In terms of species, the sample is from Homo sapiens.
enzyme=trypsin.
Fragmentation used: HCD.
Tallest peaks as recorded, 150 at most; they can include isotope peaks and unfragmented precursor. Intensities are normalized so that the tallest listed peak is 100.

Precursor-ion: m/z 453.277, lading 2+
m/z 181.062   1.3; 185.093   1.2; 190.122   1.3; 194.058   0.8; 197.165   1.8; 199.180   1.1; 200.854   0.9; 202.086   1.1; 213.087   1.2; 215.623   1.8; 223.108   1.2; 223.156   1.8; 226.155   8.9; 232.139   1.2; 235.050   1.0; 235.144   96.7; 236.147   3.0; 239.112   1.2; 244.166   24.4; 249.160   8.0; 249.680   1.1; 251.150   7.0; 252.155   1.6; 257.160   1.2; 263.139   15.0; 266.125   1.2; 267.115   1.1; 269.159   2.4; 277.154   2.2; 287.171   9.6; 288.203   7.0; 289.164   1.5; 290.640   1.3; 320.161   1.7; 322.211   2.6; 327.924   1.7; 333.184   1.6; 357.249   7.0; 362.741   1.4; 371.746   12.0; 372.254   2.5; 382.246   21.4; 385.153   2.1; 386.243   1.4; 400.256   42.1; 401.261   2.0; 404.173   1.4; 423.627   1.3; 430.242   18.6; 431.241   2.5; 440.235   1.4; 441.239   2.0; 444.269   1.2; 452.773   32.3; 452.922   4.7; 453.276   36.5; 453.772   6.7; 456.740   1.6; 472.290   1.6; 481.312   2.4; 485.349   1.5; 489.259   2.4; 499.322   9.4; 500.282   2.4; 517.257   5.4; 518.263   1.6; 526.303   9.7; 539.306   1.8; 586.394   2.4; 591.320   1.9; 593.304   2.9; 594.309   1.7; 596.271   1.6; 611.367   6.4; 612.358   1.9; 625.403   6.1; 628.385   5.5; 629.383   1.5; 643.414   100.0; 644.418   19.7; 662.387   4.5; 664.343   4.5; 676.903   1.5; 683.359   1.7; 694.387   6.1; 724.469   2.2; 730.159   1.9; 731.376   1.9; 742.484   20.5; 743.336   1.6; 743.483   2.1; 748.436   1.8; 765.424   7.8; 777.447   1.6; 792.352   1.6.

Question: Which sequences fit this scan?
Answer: YVGTKLPK (99%)

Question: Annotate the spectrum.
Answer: 226.16 = y2-H2O; 235.14 = a2; 236.15 = a2 13C; 244.17 = y2; 263.14 = b2; 269.16 = internal-GTK-H2O; 287.17 = internal-GTK; 320.16 = b3; 322.21 = y6^2; 357.25 = y3; 362.74 = y7-H2O^2; 371.75 = y7^2; 386.24 = internal-VGTK; 400.26 = internal-GTKL; 401.26 = internal-GTKL 13C; 444.27 = precursor-H2O^2; 453.28 = precursor^2; 485.35 = y4; 586.39 = y5; 625.40 = y6-H2O; 643.41 = y6; 644.42 = y6 13C; 662.39 = b6; 724.47 = y7-H2O; 742.48 = y7; 743.48 = y7 13C

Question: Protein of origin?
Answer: A-kinase anchor protein 8-like (AKAP8L, Q9ULX6), residues 419 to 426.

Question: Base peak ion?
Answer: m/z: 643.414 | Ion: y6 | Description: the last 6 residues (GTKLPK), charge 1+

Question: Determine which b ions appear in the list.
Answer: b2, b3 and b6.